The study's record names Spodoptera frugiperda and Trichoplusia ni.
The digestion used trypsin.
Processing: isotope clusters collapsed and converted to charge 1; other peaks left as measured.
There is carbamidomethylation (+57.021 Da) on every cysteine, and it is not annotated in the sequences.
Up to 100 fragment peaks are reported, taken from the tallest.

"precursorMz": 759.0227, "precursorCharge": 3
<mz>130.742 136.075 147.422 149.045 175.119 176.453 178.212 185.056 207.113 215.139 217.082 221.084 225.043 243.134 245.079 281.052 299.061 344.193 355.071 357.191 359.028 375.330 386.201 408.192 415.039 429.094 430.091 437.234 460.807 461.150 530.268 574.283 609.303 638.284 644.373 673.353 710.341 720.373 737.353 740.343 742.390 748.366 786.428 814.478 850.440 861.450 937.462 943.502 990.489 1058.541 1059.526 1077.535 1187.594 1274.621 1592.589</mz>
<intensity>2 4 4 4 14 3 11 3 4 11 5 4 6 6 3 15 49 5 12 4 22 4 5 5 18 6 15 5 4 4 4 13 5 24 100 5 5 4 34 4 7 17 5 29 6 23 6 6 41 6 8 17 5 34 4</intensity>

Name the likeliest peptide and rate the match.
AYVREELESM(ox)NSLVTENM(ox)K, probability 99%

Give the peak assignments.
136.08: Imm-Y
207.11: a2
344.19: y3-CH4SO
408.19: y3
530.27: b9-H2O++
574.28: y5-CH4SO
638.28: y5
673.35: y6-CH4SO
720.37: a6
737.35: y6
748.37: b6
850.44: y7
861.45: b7
937.46: y8
990.49: b8
1059.53: b9-H2O
1077.54: b9

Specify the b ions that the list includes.
b6, b7, b8 and b9.